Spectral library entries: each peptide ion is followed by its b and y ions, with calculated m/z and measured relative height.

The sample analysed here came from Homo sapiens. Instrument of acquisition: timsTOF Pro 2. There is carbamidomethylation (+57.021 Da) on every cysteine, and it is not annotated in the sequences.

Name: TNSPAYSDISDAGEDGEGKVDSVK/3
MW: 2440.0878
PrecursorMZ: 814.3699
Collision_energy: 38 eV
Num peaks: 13
303.130 45 b3
721.315 23 b7
732.425 38 y7
746.842 50 y15++
803.384 67 y16++
836.342 12 b8
860.897 100 y17++
904.413 39 y18++
1021.463 63 y20++
1069.990 73 y21++
1113.506 73 y22++
1151.485 31 b11
1162.559 55 y11

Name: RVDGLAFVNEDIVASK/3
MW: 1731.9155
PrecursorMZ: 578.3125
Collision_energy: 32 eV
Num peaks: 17
305.182 20 y3
380.211 31 b7++
404.250 38 y4
428.225 49 b4
487.761 47 y9++
517.334 20 y5
541.309 35 b5
551.288 34 b10++
608.801 23 b11++
612.346 60 b6
632.361 21 y6
759.415 100 b7
761.404 17 y7
858.483 47 b8
875.447 27 y8
972.526 16 b9
974.515 39 y9

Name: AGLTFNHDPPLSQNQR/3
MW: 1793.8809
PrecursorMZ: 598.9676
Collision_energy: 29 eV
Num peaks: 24
343.198 35 b4
417.220 44 y3
421.728 46 y7++
470.254 32 y8++
477.227 85 b9++
490.266 21 b5
525.754 13 b10++
527.767 27 y9++
545.279 51 y4
625.812 21 b12++
632.311 100 y5
653.318 28 y11++
726.853 40 y12++
741.368 16 b7
745.395 49 y6
777.376 33 y13++
833.918 23 y14++
842.448 59 y7
856.395 48 b8
862.429 6 y15++
939.501 35 y8
953.448 45 b9
1054.528 32 y9
1163.584 29 b11